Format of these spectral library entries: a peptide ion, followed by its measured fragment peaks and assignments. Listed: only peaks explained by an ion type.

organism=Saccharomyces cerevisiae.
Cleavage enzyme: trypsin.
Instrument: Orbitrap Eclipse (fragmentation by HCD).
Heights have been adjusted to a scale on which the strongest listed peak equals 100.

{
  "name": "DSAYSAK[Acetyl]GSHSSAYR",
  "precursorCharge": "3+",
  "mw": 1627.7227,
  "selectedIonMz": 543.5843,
  "mzs": [136.076,175.072,175.119,185.056,203.067,242.150,246.109,256.093,517.754,553.273,583.282,596.790,678.320,720.346,864.395,1034.499],
  "intensities": [52.0,39.4,70.5,52.9,21.2,75.2,75.4,65.8,74.9,59.0,28.9,75.3,41.0,27.6,100.0,22.9],
  "label": ["imm Y","a2","y1","b2-H2O","b2","int AK[Acetyl]","a3","b3-H2O","y9 2+","y10 2+","y5","y11 2+","y12 2+","y6","y8","y9"]
}
Match probability: 99%

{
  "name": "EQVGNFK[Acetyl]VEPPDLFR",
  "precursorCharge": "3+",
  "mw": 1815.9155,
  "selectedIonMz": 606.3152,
  "mzs": [175.120,201.123,229.119,240.099,258.109,271.140,318.182,339.167,357.177,372.706,418.209,435.273,510.232,550.300,647.353,657.300,675.311,744.405,828.396,845.419,855.439,873.448,972.518],
  "intensities": [12.9,5.1,5.1,13.0,5.7,6.6,4.4,11.1,4.3,28.3,5.9,13.2,7.6,6.3,32.1,20.9,9.6,100.0,6.5,8.2,6.8,23.7,23.9],
  "label": ["y1","int VE-CO","int VE","b2-H2O","b2","int VGN","int FK[Acetyl]","b3-H2O","b3","y6 2+","int VGNF","y3","b5-H2O","y4","y5","b6-H2O","b6","y6","b7-NH3","b7","y7-H2O","y7","y8"]
}
Match probability: 99%